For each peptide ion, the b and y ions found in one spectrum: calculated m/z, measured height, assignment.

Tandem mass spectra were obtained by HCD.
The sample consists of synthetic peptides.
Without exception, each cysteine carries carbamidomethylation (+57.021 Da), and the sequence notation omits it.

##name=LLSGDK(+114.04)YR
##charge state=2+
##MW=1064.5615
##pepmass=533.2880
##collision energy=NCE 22
mz[175.1190]=20 (y1)
mz[227.1754]=360 (b2)
mz[314.2074]=60 (b3)
mz[338.1823]=30 (y2)
mz[420.2039]=260 (y6^2)
mz[476.7460]=120 (y7^2)
mz[486.2558]=20 (b5)
mz[580.3202]=30 (y3)
mz[695.3471]=40 (y4)
mz[728.3937]=20 (b6)
mz[752.3686]=130 (y5)
mz[839.4006]=1000 (y6)
mz[952.4847]=50 (y7)
END

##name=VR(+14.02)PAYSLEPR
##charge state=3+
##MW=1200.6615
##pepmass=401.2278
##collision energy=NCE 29
mz[136.5895]=20 (y2^2)
mz[175.1190]=200 (y1)
mz[257.6528]=20 (y4^2)
mz[270.1924]=60 (b2)
mz[272.1717]=1000 (y2)
mz[301.1765]=30 (b5^2)
mz[344.6925]=40 (b6^2)
mz[401.2143]=560 (y3)
mz[438.2823]=460 (b4)
mz[514.2984]=280 (y4)
mz[601.3456]=590 (b5)
mz[688.3777]=220 (b6)
mz[764.3937]=30 (y6)
mz[801.4617]=40 (b7)
END

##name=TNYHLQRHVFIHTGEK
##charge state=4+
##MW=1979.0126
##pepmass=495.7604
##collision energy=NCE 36
mz[147.1128]=750 (y1)
mz[216.0979]=730 (b2)
mz[276.1554]=70 (y2)
mz[286.1454]=210 (y5^2)
mz[333.1768]=480 (y3)
mz[416.2216]=170 (y7^2)
mz[434.2245]=1000 (y4)
mz[488.9405]=70 (y12^3)
mz[525.7650]=420 (b8^2)
mz[534.6268]=630 (y13^3)
mz[571.2834]=490 (y5)
mz[575.2993]=400 (b9^2)
mz[648.8334]=370 (b10^2)
mz[676.3651]=240 (y11^2)
mz[684.3675]=240 (y6)
mz[705.3755]=90 (b11^2)
mz[732.9072]=490 (y12^2)
mz[801.4366]=180 (y13^2)
mz[831.4359]=350 (y7)
mz[930.5043]=90 (y8)
END

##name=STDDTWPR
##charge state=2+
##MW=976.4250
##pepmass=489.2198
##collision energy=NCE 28
mz[175.1190]=50 (y1)
mz[189.0870]=330 (b2)
mz[272.1717]=260 (y2)
mz[304.1139]=30 (b3)
mz[419.1409]=40 (b4)
mz[445.7038]=40 (y7^2)
mz[458.2510]=180 (y3)
mz[520.1885]=30 (b5)
mz[559.2987]=290 (y4)
mz[674.3256]=300 (y5)
mz[789.3526]=1000 (y6)
mz[890.4003]=40 (y7)
END

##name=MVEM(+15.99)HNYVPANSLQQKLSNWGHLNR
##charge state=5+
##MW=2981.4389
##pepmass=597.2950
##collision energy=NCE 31
mz[175.1190]=214 (y1)
mz[231.1162]=322 (b2)
mz[270.1561]=107 (y4^2)
mz[289.1619]=143 (y2)
mz[298.6668]=54 (y5^2)
mz[360.1588]=36 (b3)
mz[379.6516]=125 (b6^2)
mz[391.7065]=71 (y6^2)
mz[402.2459]=250 (y3)
mz[461.1833]=357 (b7^2)
mz[492.2439]=161 (y8^2)
mz[531.9584]=54 (y13^3)
mz[539.3049]=250 (y4)
mz[548.7859]=143 (y9^2)
mz[560.9691]=71 (y14^3)
mz[596.3263]=589 (y5)
mz[598.9835]=161 (y15^3)
mz[612.8334]=179 (y10^2)
mz[622.6625]=125 (y16^3)
mz[655.0134]=1000 (y17^3)
mz[676.8627]=179 (y11^2)
mz[740.8920]=143 (y12^2)
mz[758.2960]=196 (b6)
mz[782.4056]=286 (y6)
mz[797.4341]=196 (y13^2)
mz[840.9501]=179 (y14^2)
mz[896.4485]=179 (y7)
mz[897.9716]=357 (y15^2)
mz[921.3593]=428 (b7)
mz[933.4901]=286 (y16^2)
mz[982.0165]=232 (y17^2)
mz[983.4806]=411 (y8)
mz[1020.4277]=125 (b8)
mz[1096.5647]=196 (y9)
mz[1224.6597]=89 (y10)
END

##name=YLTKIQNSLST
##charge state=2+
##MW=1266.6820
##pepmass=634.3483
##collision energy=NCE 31
mz[120.0655]=480 (y1)
mz[207.0975]=1000 (y2)
mz[277.1547]=680 (b2)
mz[320.1816]=30 (y3)
mz[374.2236]=10 (b6^2)
mz[378.2024]=160 (b3)
mz[431.2451]=90 (b7^2)
mz[474.7611]=240 (b8^2)
mz[506.2973]=90 (b4)
mz[521.2566]=30 (y5)
mz[574.8192]=50 (b10^2)
mz[619.3813]=270 (b5)
mz[649.3151]=20 (y6)
mz[747.4399]=200 (b6)
mz[762.3992]=20 (y7)
mz[861.4828]=160 (b7)
mz[890.4942]=90 (y8)
mz[948.5149]=500 (b8)
mz[991.5419]=380 (y9)
mz[1061.5990]=130 (b9)
mz[1104.6259]=40 (y10)
mz[1148.6310]=20 (b10)
END

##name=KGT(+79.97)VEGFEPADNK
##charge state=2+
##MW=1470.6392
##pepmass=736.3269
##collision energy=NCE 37
mz[147.1128]=190 (y1)
mz[186.1237]=390 (b2)
mz[261.1557]=620 (y2)
mz[367.1377]=60 (b3)
mz[376.1827]=210 (y3)
mz[447.2198]=90 (y4)
mz[466.2061]=30 (b4)
mz[544.2725]=1000 (y5)
mz[595.2487]=50 (b5)
mz[652.2702]=30 (b6)
mz[673.3151]=80 (y6)
mz[799.3386]=80 (b7)
mz[820.3835]=40 (y7)
mz[877.4050]=210 (y8)
mz[928.3812]=190 (b8)
mz[1006.4476]=170 (y9)
mz[1105.5160]=120 (y10)
mz[1211.4980]=40 (b11)
END

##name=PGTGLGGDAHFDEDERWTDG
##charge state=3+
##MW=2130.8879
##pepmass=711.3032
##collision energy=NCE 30
mz[155.0815]=920 (b2)
mz[191.0663]=50 (y2)
mz[256.1292]=430 (b3)
mz[313.1506]=310 (b4)
mz[426.2347]=270 (b5)
mz[432.2039]=420 (b10^2)
mz[478.1932]=50 (y4)
mz[505.7382]=60 (b11^2)
mz[563.2516]=160 (b12^2)
mz[634.2944]=170 (y5)
mz[655.3046]=310 (b8)
mz[685.2864]=150 (b14^2)
mz[703.7840]=320 (y11^2)
mz[726.3417]=160 (b9)
mz[739.3026]=450 (y12^2)
mz[763.3369]=670 (y6)
mz[825.3268]=160 (y14^2)
mz[853.8375]=1000 (y15^2)
mz[863.4006]=190 (b10)
mz[878.3639]=180 (y7)
mz[910.3795]=270 (y16^2)
mz[938.8903]=590 (y17^2)
mz[971.4218]=100 (b18^2)
mz[989.4141]=560 (y18^2)
mz[1007.4065]=320 (y8)
mz[1017.9249]=870 (y19^2)
mz[1122.4335]=660 (y9)
mz[1269.5018]=760 (y10)
mz[1406.5608]=110 (y11)
mz[1477.5979]=80 (y12)
END

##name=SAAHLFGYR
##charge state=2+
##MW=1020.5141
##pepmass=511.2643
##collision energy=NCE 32
mz[159.0764]=190 (b2)
mz[175.1190]=380 (y1)
mz[230.1135]=40 (b3)
mz[338.1823]=30 (y2)
mz[367.1725]=300 (b4)
mz[395.2037]=160 (y3)
mz[396.7112]=570 (y6^2)
mz[432.2298]=240 (y7^2)
mz[467.7483]=110 (y8^2)
mz[480.2565]=130 (b5)
mz[542.2722]=790 (y4)
mz[627.3250]=20 (b6)
mz[655.3562]=1000 (y5)
mz[792.4152]=370 (y6)
mz[863.4523]=200 (y7)
END

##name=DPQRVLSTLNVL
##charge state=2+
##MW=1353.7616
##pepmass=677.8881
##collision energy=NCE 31
mz[132.1019]=60 (y1)
mz[213.0870]=30 (b2)
mz[231.1703]=300 (y2)
mz[341.1456]=20 (b3)
mz[345.2133]=80 (y3)
mz[355.2032]=60 (b6^2)
mz[398.7192]=40 (b7^2)
mz[449.2431]=160 (b8^2)
mz[505.7851]=250 (b9^2)
mz[562.8066]=520 (b10^2)
mz[596.3151]=180 (b5)
mz[612.3408]=560 (b11^2)
mz[646.3770]=30 (y6)
mz[709.3992]=800 (b6)
mz[796.4312]=240 (b7)
mz[897.4789]=470 (b8)
mz[1010.5629]=600 (b9)
mz[1124.6058]=1000 (b10)
mz[1223.6743]=50 (b11)
END

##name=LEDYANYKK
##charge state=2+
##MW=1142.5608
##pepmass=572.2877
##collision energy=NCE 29
mz[147.1128]=150 (y1)
mz[243.1339]=390 (b2)
mz[275.2078]=70 (y2)
mz[358.1609]=150 (b3)
mz[393.7109]=20 (y6^2)
mz[438.2711]=80 (y3)
mz[451.2243]=90 (y7^2)
mz[515.7457]=130 (y8^2)
mz[552.3140]=100 (y4)
mz[623.3511]=210 (y5)
mz[786.4145]=280 (y6)
mz[901.4414]=1000 (y7)
mz[1030.4840]=360 (y8)
END

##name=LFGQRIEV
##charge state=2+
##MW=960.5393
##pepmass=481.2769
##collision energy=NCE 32
mz[118.0863]=60 (y1)
mz[261.1598]=70 (b2)
mz[424.7349]=20 (y7^2)
mz[516.3140]=30 (y4)
mz[602.3409]=110 (b5)
mz[644.3726]=40 (y5)
mz[701.3940]=1000 (y6)
mz[715.4250]=10 (b6)
mz[844.4676]=30 (b7)
mz[848.4625]=390 (y7)
END